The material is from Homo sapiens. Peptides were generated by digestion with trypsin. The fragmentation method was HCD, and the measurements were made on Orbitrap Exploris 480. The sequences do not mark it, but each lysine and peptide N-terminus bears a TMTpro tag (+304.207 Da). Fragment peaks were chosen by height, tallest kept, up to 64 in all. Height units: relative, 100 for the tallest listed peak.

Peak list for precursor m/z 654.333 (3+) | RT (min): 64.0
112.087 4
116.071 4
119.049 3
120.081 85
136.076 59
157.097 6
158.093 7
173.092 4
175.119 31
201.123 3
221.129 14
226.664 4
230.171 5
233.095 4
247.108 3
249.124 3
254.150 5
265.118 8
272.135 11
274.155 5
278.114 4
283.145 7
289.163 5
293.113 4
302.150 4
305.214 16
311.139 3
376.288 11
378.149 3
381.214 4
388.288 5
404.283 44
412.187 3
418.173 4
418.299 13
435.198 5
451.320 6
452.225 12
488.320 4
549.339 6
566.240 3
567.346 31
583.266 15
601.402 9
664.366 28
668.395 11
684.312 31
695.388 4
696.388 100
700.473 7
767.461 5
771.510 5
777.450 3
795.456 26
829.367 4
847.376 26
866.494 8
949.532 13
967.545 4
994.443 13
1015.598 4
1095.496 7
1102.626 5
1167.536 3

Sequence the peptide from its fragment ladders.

Charge 3+ and m/z 654.333 put the neutral mass of the precursor at 1959.977 Da.

y ladder, read from the C-terminal end, beginning with water plus a proton (19.018):
y1 175.119: +156.101 = R
y2 289.163: +114.044 = N
y3 452.225: +163.062 = Y
y4 583.266: +131.041 = M
y5 684.312: +101.046 = T
y6 847.376: +163.064 = Y
y7 994.443: +147.067 = F
y8 1095.496: +101.053 = T
Taking the last y ion from MH+ leaves 865.49 = a gap, not read here

b fragments, read from the N-terminus, starting with one proton (1.007):
b1 404.283: +403.276 = V with the terminal +304.21
b2 567.346: +163.063 = Y
b3 696.388: +129.042 = E
b4 795.456: +99.068 = V
b5 866.494: +71.038 = A
b6 967.545: +101.051 = T

VYEVATFYTMYNR, calculated mass 1959.973 Da, is the peptide that was matched.

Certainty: firm, 99%
Fragment ions:
175.119,y1
289.163,y2
452.225,y3
583.266,y4
684.312,y5
847.376,y6
994.443,y7
1095.496,y8
404.283,b1
567.346,b2
696.388,b3
795.456,b4
866.494,b5
967.545,b6
158.093,y1-17
272.135,y2-17
435.198,y3-17
566.240,y4-17
829.367,y6-18
549.339,b2-18
777.450,b4-18
949.532,b6-18
376.288,a1
668.395,a3
767.461,a4
173.092,AT internal
221.129,TF-28 internal
233.095,TM internal
247.108,YT-18 internal
249.124,TF internal
265.118,YT internal
278.114,YN internal
283.145,FY-28 internal
293.113,YE internal
311.139,FY internal
412.187,TFY internal
112.087,imm R-17
120.081,imm F
136.076,imm Y
305.214,whole tag